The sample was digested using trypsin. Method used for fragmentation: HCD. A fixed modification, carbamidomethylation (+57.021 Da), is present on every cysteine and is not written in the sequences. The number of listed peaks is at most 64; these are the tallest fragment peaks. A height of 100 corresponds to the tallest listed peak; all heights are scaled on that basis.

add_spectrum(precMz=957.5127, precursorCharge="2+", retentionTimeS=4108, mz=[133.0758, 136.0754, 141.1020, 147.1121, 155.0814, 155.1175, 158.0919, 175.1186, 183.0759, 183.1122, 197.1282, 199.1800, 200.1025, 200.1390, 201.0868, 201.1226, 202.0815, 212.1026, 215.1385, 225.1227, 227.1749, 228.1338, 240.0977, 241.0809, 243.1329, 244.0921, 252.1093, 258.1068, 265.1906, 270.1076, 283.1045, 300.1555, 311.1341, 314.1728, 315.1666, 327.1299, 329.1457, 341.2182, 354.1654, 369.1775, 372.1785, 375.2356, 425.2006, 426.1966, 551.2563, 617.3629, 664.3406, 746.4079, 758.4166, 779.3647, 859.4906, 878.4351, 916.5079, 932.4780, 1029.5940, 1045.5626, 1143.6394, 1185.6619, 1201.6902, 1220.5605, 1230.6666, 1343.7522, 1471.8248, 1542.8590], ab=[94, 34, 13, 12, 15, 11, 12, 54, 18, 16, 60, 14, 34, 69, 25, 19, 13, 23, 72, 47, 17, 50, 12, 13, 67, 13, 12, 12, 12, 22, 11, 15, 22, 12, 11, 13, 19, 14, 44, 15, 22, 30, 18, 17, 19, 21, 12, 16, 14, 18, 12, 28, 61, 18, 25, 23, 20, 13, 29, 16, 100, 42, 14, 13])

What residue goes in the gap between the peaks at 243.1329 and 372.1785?
Taking the difference yields 129.0456, in agreement with glutamate (E), residue mass 129.0426.

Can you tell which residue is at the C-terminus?
The residue is arginine (R).

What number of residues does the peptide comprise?
It has 17 residues.

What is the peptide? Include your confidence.
ELEAQISNLGLELESLR
How sure: 0.99
Competing matches: -

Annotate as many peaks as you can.
158.0919 is y1-NH3 | 175.1186 is y1 | 183.0759 is internal-EA-H2O | 183.1122 is internal-IS-H2O | 200.1025 is internal-AQ | 200.1390 is internal-NL-CO | 201.0868 is internal-EA | 201.1226 is internal-IS | 202.0815 is internal-SN | 215.1385 is a2 | 225.1227 is b2-H2O | 228.1338 is internal-NL | 243.1329 is b2 | 300.1555 is internal-GLE | 311.1341 is internal-EAQ-H2O | 314.1728 is internal-LEA | 315.1666 is internal-ISN | 329.1457 is internal-EAQ | 354.1654 is b3-H2O | 372.1785 is b3 | 375.2356 is y3 | 425.2006 is b4-H2O | 617.3629 is y5 | 746.4079 is y6 | 859.4906 is y7 | 916.5079 is y8 | 1029.5940 is y9 | 1143.6394 is y10 | 1230.6666 is y11 | 1343.7522 is y12 | 1471.8248 is y13 | 1542.8590 is y14

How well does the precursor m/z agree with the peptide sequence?
A theoretical m/z of 957.5126 puts the error at +0.1 ppm.

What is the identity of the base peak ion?
You are looking at y11 at m/z 1230.6666, which corresponds to the last 11 residues (SNLGLELESLR), charge 1+.

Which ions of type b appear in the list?
b2 and b3.

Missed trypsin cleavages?
No site was missed.